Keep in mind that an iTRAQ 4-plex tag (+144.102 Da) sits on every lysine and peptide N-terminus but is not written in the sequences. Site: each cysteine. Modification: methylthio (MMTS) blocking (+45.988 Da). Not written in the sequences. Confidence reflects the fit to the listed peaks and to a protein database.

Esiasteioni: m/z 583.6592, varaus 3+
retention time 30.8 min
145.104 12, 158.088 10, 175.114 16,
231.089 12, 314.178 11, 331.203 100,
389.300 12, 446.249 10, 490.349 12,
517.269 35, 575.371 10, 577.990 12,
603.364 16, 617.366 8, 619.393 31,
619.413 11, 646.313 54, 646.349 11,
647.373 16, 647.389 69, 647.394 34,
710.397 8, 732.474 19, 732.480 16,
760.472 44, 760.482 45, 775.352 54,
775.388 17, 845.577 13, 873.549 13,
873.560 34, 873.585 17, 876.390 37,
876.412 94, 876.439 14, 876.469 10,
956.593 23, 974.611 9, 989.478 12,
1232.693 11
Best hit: KTELLTEEADGVR
Match confidence: firm
Modified residues: only the fixed ones
Intensity explained: 58%
Bond coverage: 7 of 12
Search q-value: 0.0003
Stretches of unproven order: K1-E3, A9-D10, G11-R13
Peaks accounted for: 331.203 -> y3, 876.412 -> y8, 646.313 -> y6, 775.352 -> y7, 760.482 -> b4, 517.269 -> y5, 647.394 -> b3, 873.560 -> b5, 619.393 -> a3, 956.593 -> b6-H2O, 732.480 -> a4, 577.990 -> precursor-NH3+++, 989.478 -> y9, 314.178 -> y3-NH3, 1232.693 -> b8, 974.611 -> b6

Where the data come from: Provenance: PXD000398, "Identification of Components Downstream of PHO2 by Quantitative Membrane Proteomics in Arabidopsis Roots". Origin (species): Arabidopsis thaliana. Experimental condition: material: root; fraction: SCX fraction 48. Enzymatic digestion was performed using trypsin. Acquired on TripleTOF 5600.